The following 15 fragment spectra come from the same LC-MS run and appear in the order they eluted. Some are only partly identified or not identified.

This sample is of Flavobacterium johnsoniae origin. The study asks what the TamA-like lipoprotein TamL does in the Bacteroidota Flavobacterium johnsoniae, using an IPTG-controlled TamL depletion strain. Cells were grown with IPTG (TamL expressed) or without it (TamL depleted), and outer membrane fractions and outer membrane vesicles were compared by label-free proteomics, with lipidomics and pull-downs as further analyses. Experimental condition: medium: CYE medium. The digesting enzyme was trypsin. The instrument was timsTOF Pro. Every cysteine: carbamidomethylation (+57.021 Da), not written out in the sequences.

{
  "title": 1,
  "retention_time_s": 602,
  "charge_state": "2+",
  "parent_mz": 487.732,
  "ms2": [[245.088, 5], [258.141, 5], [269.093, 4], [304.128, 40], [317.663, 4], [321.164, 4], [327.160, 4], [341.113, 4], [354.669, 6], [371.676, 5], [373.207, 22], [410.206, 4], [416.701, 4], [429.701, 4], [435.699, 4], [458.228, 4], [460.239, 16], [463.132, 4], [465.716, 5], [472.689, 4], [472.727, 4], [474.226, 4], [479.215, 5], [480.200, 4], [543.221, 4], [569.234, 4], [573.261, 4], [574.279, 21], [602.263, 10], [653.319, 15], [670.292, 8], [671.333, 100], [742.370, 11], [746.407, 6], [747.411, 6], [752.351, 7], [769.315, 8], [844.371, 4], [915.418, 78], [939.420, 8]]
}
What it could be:
1. S[-18.0106]YAPNSPEK | probable, 90%
Matched intensity: 51%; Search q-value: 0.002
Peaks accounted for: y3 (373.207); y4 (460.239); y5 (574.279); y6 (671.333); y7 (742.370); b3 (304.128); y2-H2O (258.141); y6-H2O (653.319); precursor-NH3 2+ (479.215)

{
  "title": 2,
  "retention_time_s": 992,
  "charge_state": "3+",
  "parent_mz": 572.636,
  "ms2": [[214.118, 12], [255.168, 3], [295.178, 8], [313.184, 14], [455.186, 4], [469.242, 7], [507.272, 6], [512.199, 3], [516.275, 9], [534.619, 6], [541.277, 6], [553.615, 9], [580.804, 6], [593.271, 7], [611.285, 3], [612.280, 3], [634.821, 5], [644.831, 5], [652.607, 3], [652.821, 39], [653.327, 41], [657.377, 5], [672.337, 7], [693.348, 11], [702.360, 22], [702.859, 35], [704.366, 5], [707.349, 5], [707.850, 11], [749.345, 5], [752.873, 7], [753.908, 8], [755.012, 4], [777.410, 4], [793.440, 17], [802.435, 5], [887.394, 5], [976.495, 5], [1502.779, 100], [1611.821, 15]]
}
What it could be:
1. NVVVGSEHTHGAQKPR | probable, 90%
Matched intensity: 69%; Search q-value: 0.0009; Peptide ends: one end was not made by the enzyme
Peaks accounted for: y7 (793.440); y9 2+ (516.275); y10 2+ (580.804); y12 2+ (652.821); y13 2+ (702.360); y14 (1502.779); y15 3+ (534.619); b2 (214.118); b3 (313.184); y9-H2O 2+ (507.272); y13-H2O 2+ (693.348); b3-H2O (295.178); SEHT internal (455.186); y12 2+ isotope (653.327); y13 2+ isotope (702.859)

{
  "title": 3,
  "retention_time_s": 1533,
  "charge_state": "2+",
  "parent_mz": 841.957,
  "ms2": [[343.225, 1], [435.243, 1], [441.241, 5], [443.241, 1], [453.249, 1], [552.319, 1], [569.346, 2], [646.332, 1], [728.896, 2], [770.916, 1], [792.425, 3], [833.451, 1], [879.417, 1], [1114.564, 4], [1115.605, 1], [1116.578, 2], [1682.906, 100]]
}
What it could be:
1. VQNVKPENAVQ[+0.9840]TVGAK | unlikely, 30%
2. VQNVKPEN[+0.9840]AVQTVGAK | unlikely, 25%
The fragments leave the site open.
Peaks accounted for, taking the likeliest candidate: y11 (1114.564); y15 2+ (792.425); b4 (441.241); b5 (569.346); b5-NH3 (552.319); b12-H2O 2+ (646.332); precursor-NH3 2+ (833.451); precursor (1682.906)

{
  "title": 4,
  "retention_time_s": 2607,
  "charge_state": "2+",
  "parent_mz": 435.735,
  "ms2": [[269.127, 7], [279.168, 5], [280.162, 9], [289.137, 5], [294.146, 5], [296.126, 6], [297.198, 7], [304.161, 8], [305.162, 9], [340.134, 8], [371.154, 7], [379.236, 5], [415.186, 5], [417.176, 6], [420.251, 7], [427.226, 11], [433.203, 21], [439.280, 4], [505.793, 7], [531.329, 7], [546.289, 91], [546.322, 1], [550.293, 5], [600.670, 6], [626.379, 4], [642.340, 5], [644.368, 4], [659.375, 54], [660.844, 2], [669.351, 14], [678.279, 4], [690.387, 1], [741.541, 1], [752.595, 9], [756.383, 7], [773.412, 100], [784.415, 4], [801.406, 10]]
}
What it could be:
1. PNIIEER | confident, 99%
Matched intensity: 64%; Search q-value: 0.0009; Peptide ends: one end was not made by the enzyme
Peaks accounted for: y2 (304.161); y3 (433.203); y4 (546.289); y5 (659.375); y6 (773.412); y5-NH3 (642.340); y6-NH3 (756.383); b5-NH3 (550.293); precursor-NH3 2+ (427.226)

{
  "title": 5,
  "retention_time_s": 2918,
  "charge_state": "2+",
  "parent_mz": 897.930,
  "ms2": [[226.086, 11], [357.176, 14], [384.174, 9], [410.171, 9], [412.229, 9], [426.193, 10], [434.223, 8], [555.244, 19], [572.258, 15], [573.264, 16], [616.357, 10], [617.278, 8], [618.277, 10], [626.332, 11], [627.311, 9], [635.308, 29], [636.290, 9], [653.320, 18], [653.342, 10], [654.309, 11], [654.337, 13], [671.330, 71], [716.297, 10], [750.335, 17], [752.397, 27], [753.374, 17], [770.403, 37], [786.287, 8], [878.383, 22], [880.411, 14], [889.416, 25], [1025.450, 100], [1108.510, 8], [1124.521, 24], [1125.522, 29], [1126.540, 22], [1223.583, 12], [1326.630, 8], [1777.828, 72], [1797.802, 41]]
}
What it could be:
1. ENINTVVFENSNEASK | probable, 90%
Matched intensity: 54%; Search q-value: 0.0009; Peptide ends: one end was not made by the enzyme
Peaks accounted for: y4 (434.223); y8 (878.383); y9 (1025.450); y10 (1124.521); y11 (1223.583); b3 (357.176); b6 (671.330); b7 (770.403); y6-NH3 (618.277); b5-NH3 (555.244); b6-H2O (653.320); b6-NH3 (654.309); b7-H2O (752.397); b7-NH3 (753.374); precursor-NH3 2+ (889.416); y10 isotope (1125.522)

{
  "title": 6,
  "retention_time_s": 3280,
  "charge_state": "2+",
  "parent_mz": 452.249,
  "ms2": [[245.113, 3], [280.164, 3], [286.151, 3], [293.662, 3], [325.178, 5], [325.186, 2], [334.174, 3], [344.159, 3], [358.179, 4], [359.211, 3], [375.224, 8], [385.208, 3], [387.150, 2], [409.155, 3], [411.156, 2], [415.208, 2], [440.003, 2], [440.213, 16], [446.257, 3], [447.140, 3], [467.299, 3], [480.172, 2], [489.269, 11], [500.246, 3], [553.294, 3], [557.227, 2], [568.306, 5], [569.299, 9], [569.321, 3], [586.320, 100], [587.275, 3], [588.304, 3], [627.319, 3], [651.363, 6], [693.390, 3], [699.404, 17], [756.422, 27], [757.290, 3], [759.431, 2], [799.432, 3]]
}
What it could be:
1. FGLPNIDK | confident, 99%
Matched intensity: 70%; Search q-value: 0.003; Peptide ends: one end was not made by the enzyme
Peaks accounted for: y3 (375.224); y4 (489.269); y5 (586.320); y5 2+ (293.662); y6 (699.404); y7 (756.422); y2-NH3 (245.113); y5-H2O (568.306); y5-NH3 (569.299); LPN internal (325.186); PNID internal (440.213)

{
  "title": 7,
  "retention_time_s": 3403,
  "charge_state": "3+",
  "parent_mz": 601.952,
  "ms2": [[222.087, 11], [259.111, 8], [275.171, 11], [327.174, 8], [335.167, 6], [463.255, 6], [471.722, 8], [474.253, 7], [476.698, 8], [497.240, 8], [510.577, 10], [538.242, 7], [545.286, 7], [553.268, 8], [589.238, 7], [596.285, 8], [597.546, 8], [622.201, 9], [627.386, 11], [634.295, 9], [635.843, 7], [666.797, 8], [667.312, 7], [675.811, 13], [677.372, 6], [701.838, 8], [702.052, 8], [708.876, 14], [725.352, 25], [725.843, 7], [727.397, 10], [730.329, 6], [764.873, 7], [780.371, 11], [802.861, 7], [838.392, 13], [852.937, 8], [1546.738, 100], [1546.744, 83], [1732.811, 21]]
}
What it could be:
1. AGEPVEDELAQAPALQK and a calcium ion in place of two protons (+37.947 Da), position not fixed by the fragments | possible, 40%
Peaks accounted for: y2 (275.171); y6 (627.386); y12 2+ (675.811); y13 2+ (725.352); y14 (1546.744); y15 2+ (838.392); y16 (1732.811); y12-H2O 2+ (666.797); y12-NH3 2+ (667.312); y14-H2O 2+ (764.873); precursor-NH3 3+ (596.285)

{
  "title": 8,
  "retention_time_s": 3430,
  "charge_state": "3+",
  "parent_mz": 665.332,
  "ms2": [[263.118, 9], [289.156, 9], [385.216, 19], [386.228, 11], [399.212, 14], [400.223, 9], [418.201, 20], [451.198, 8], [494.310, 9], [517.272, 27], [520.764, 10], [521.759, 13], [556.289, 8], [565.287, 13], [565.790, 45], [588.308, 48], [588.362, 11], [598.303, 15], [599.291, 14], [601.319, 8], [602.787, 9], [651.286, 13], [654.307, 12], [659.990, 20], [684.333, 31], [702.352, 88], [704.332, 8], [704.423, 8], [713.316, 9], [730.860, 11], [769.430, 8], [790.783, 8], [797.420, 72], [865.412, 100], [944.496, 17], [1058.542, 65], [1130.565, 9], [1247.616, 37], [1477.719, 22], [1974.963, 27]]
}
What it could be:
1. AGIRNN[+0.9840]GIFNAYNAVENR | likely, 80%
2. AGIRN[+0.9840]NGIFNAYNAVENR | unlikely, 20%
The fragments leave the site open.
Peaks accounted for, taking the likeliest candidate: y2 (289.156); y3 (418.201); y4 (517.272); y5 (588.308); y6 (702.352); y7 (865.412); y10 2+ (599.291); b7 (684.333); b8 (797.420); b8 2+ (399.212); b9 (944.496); b10 (1058.542); b11 2+ (565.287); b14 (1477.719); b10-H2O 2+ (520.764); b11-H2O 2+ (556.289); b14-NH3 2+ (730.860); a8 (769.430)

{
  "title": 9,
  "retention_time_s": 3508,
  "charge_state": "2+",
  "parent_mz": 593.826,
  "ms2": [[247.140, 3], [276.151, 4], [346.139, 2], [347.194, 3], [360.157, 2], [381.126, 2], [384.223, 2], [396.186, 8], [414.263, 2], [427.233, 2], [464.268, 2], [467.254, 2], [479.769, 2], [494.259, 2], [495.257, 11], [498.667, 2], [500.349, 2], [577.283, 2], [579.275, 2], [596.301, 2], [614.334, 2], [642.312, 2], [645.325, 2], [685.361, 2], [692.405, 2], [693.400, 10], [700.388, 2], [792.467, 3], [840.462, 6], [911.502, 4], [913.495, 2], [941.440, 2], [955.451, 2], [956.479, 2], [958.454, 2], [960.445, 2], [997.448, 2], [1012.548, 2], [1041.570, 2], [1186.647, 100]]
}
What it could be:
1. QAVD[-18.0106]VVVFAEK | probable, 85%
Matched intensity: 73%; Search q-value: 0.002
Peaks accounted for: y2 (276.151); y3 (347.194); y4 (494.259); y6 (692.405); b4 (396.186); b5 (495.257); b7 (693.400); b8 (840.462); b9 (911.502); y10-NH3 (1041.570); precursor (1186.647)

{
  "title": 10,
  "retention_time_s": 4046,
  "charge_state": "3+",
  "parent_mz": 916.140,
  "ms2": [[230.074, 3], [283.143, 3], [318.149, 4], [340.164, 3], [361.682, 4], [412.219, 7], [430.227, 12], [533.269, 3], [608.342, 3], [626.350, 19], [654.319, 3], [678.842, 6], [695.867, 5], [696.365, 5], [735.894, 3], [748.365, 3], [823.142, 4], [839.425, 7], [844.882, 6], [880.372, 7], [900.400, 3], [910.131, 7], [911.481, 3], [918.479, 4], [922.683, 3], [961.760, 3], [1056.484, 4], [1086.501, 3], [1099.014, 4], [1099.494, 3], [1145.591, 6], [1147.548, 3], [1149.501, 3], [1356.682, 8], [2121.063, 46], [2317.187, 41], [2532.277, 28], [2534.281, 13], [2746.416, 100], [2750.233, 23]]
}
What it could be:
1. TIGGTPVPGQSPNAIPNPDLKWEETK | possible, 60%
Peaks accounted for: y9 (1145.591); y11 (1356.682); y11 2+ (678.842); y19 (2121.063); y21 (2317.187); y24 (2532.277); b5 (430.227); b7 (626.350); b5-H2O (412.219); b7-H2O (608.342); precursor-H2O 3+ (910.131); precursor (2746.416); PGQ internal (283.143)

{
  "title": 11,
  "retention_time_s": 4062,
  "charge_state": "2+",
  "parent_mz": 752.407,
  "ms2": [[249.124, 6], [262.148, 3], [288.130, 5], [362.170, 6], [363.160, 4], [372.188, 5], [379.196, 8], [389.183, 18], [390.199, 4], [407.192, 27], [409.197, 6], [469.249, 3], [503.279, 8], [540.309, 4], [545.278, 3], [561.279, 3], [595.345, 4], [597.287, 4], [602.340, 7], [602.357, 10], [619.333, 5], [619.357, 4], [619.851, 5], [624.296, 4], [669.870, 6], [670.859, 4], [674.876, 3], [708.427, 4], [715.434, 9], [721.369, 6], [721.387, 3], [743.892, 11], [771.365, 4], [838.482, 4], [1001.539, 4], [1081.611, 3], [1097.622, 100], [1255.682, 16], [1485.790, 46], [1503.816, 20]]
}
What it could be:
1. FTGTPDGLIVIENK | probable, 90%
Matched intensity: 69%; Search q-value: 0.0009; Peptide ends: one end was not made by the enzyme
Peaks accounted for: y3 (390.199); y4 (503.279); y5 (602.357); y6 (715.434); y10 (1097.622); y12 (1255.682); b2 (249.124); b4 (407.192); b10 (1001.539); y3-H2O (372.188); y10-H2O 2+ (540.309); y12-H2O 2+ (619.333); y13-H2O 2+ (669.870); b3-H2O (288.130); b4-H2O (389.183); b8-H2O (771.365); a4 (379.196); precursor-NH3 2+ (743.892); precursor (1503.816); PDGLIV internal (595.345)

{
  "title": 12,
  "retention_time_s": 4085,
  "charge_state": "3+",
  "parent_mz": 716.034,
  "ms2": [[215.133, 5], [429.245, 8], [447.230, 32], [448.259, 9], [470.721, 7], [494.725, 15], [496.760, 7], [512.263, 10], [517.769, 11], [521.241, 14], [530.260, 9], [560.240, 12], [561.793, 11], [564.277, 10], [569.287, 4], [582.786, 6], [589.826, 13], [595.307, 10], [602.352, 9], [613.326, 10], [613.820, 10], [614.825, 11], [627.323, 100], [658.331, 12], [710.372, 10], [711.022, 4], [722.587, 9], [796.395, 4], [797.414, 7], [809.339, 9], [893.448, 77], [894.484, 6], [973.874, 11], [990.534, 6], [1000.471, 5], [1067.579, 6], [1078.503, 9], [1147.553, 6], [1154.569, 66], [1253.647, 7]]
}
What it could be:
1. HPEKPYGMTLVPGGSFIMGK | probable, 90%
Matched intensity: 56%; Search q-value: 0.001; Peptide ends: one end was not made by the enzyme
Peaks accounted for: y4 (448.259); y8 (796.395); y9 (893.448); y9 2+ (447.230); y10 2+ (496.760); b8 2+ (470.721); b9 2+ (521.241); b10 (1154.569); b11 (1253.647); b11 2+ (627.323); y12-NH3 2+ (595.307)

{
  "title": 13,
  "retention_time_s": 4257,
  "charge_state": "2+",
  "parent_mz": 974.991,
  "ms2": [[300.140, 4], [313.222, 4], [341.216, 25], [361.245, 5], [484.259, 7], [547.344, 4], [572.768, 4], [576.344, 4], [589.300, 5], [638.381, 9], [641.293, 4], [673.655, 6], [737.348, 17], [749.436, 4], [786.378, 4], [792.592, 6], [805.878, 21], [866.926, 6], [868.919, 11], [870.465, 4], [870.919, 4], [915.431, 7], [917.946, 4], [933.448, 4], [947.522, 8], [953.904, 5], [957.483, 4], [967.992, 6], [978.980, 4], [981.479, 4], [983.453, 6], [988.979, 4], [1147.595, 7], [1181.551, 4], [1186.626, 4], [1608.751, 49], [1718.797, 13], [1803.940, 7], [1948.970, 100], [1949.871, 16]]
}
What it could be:
1. VLQPLSMTENVN[+0.9840]NFDVK | unlikely, 25%
2. VLQPLSMTENVNN[+0.9840]FDVK | unlikely, 25%
The fragments leave the site open.
Peaks accounted for, taking the likeliest candidate: y6 (737.348); y14 (1608.751); y15 2+ (868.919); b3 (341.216); b6 (638.381); b8 (870.465); y8-NH3 (933.448); y15-H2O (1718.797); a3 (313.222)

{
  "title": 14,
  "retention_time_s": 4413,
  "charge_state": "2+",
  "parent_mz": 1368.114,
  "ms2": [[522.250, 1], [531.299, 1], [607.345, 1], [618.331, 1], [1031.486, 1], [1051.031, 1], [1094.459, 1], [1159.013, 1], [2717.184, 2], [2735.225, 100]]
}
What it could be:
1. YTIGLSPLADNADIEN[+0.9840]EGDYYDSAK | unlikely, 25%
2. YTIGLSPLADN[+0.9840]ADIENEGDYYDSAK | unlikely, 25%
The fragments leave the site open.
Peaks accounted for, taking the likeliest candidate: y20 2+ (1094.459); precursor (2735.225)

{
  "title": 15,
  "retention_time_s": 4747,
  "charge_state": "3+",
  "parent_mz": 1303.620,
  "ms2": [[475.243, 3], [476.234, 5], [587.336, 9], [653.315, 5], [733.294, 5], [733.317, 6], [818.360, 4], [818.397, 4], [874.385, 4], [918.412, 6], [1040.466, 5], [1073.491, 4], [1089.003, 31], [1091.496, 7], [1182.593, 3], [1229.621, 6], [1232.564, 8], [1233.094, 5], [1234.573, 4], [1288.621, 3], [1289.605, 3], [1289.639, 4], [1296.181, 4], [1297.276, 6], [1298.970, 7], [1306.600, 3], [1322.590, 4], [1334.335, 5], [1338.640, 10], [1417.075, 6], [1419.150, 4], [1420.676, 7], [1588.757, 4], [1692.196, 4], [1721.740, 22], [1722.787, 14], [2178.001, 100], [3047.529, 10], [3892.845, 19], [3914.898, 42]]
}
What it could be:
1. GNSSVSNSQPLYVIDGIPMLNSGSGQPN[+0.9840]DTFGSLAGGNR | unlikely, 35%
2. GNSSVSNSQPLYVIDGIPMLNSGSGQ[+0.9840]PNDTFGSLAGGNR | unlikely, 15%
The fragments leave the site open.
Peaks accounted for, taking the likeliest candidate: y6 (587.336); y13 (1306.600); y17 2+ (818.360); y18 (1722.787); y22 (2178.001); y26 2+ (1288.621); y31 2+ (1588.757); b8 (733.317); b12 (1234.573); y13-NH3 (1289.605)